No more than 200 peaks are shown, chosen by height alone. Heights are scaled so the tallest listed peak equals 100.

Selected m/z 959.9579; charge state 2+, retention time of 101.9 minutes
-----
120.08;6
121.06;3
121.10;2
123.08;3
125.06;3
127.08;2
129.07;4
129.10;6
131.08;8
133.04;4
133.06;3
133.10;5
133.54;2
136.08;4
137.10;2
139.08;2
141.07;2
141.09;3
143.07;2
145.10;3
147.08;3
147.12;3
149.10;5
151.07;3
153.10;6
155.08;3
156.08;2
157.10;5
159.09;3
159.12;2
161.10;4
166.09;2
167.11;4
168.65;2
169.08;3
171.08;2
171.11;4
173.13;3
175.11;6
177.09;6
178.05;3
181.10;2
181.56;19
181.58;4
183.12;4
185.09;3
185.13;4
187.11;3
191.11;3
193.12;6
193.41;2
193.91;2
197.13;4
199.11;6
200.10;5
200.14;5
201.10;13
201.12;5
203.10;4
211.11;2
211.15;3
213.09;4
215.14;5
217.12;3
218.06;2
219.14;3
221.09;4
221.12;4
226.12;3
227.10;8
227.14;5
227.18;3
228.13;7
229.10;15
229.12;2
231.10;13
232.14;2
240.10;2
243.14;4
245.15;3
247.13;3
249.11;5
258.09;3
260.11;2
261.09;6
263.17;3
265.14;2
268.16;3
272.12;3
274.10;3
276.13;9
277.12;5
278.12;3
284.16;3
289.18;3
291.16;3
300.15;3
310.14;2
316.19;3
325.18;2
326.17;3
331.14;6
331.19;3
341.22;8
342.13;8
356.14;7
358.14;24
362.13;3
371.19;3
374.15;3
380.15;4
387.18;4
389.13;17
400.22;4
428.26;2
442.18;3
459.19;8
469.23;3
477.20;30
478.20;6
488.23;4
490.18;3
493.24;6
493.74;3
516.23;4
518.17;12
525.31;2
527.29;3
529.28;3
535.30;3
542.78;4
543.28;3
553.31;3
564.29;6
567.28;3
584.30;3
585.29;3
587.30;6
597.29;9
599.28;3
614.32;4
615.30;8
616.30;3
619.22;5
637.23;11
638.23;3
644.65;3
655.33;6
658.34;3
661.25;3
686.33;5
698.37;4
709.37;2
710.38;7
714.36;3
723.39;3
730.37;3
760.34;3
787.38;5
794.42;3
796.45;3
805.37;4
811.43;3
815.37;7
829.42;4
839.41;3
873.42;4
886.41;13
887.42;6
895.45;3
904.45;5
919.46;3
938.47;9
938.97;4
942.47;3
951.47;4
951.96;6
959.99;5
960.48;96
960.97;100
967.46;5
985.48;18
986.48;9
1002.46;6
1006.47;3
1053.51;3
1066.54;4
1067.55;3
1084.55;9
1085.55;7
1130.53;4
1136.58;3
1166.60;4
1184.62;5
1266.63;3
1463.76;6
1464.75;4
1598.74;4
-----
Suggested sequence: C[+57.0215]GLGAGVAEAVVVVC[+57.0215]PMET
Estimated confidence: high
Not ruled out: -
Formula: C80H135N21O27S3
Precursor error: +0.7 ppm
Explained intensity: 26%
Bonds covered: 13 of 18
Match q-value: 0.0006
Source protein: Tricarboxylate transport protein, mitochondrial (SLC25A1, P53007)
Position in protein: 127-145
Taxon: Homo sapiens
Observed mass: 1917.901 Da
Order not shown by the fragments: C1-G2, G4-G6, E18-T19
Ions assigned: 133.04: a1, 218.06: b2, 228.13: int GLG, 231.10: y2-H2O, 249.11: y2, 272.12: int AEA, 300.15: int VAE, 331.14: b3, 358.14: int PME, 362.13: y3-H2O, 371.19: int VAEA, 380.15: y3, 389.13: int C[+57.0215]PM, 459.19: y4-H2O, 477.20: y4, 478.20: y4 13C, 516.23: b6, 518.17: int C[+57.0215]PME, 587.30: a7, 597.29: b7-H2O, 615.30: b7, 619.22: y5-H2O, 637.23: y5, 658.34: a8, 686.33: b8, 787.38: a9, 815.37: b9, 886.41: b10, 887.42: b10 13C, 967.46: b11-H2O, 985.48: b11, 986.48: b11 13C, 1066.54: b12-H2O, 1067.55: b12-H2O 13C, 1084.55: b12, 1085.55: b12 13C

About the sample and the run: The sample originates from Homo sapiens. Digestion enzyme: chymotrypsin. Acquisition: HCD on Orbitrap Eclipse.